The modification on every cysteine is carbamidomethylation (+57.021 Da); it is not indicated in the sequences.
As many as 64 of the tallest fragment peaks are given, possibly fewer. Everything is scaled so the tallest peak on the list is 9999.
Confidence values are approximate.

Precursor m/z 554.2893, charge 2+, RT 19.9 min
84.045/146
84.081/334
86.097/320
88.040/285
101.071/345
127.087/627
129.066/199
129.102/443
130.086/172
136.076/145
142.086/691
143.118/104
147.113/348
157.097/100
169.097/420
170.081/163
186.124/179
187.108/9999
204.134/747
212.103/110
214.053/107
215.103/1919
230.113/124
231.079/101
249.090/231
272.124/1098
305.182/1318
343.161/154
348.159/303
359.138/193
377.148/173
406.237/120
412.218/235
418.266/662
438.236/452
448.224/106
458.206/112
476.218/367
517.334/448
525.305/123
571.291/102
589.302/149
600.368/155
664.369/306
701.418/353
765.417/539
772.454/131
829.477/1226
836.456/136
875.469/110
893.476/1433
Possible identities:
1. DVGATM[Oxidation]VITGK (99%)
Mods: oxidation on M6
Mass error: -0.1 ppm
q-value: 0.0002
Neutral mass: 1106.564 Da
Order taken from the database: D1-V2
Ion assignments:
84.045/146 <unassigned>
84.081/334 <immonium K-NH3>
86.097/320 <immonium L/I>
88.040/285 <a1+>
101.071/345 <int(GA-CO)>
127.087/627 <unassigned>
129.066/199 <int(GA)>
129.102/443 <y1-H2O+>
130.086/172 <y1-NH3+>
136.076/145 <unassigned>
142.086/691 <unassigned>
143.118/104 <unassigned>
147.113/348 <y1+>
157.097/100 <int(VG)>
169.097/420 <unassigned>
170.081/163 <unassigned>
186.124/179 <y2-H2O+>
187.108/9999 <a2+>
204.134/747 <y2+>
212.103/110 <int(GAT-H2O)>
214.053/107 <unassigned>
215.103/1919 <b2+>
230.113/124 <int(GAT)>
231.079/101 <int(TM[Oxidation]-H2O)>
249.090/231 <int(TM[Oxidation])>
272.124/1098 <b3+>
305.182/1318 <y3+>
343.161/154 <b4+>
348.159/303 <int(TM[Oxidation]V)>
359.138/193 <unassigned>
377.148/173 <int(GATM[Oxidation])>
406.237/120 <unassigned>
412.218/235 <unassigned>
418.266/662 <y4+>
438.236/452 <y9-H2O++>
448.224/106 <unassigned>
458.206/112 <unassigned>
476.218/367 <unassigned>
517.334/448 <y5+>
525.305/123 <unassigned>
571.291/102 <unassigned>
589.302/149 <unassigned>
600.368/155 <y6-CH4SO+>
664.369/306 <y6+>
701.418/353 <y7-CH4SO+>
765.417/539 <y7+>
772.454/131 <y8-CH4SO+>
829.477/1226 <y9-CH4SO+>
836.456/136 <y8+>
875.469/110 <y9-H2O+>
893.476/1433 <y9+>

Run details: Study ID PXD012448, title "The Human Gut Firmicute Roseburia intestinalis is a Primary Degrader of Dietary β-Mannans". The origin of the sample is Roseburia intestinalis L1-82. The study asks how the gut Firmicute Roseburia intestinalis degrades dietary β-mannans. Cultures grown on YCFA with glucose or acetylated galactoglucomannan (AcGGM) as sole carbon source were compared by label-free proteomics of gel-fractionated proteins. The proteins were cleaved with trypsin. The measurements used Q Exactive as the mass spectrometer and HCD for fragmentation.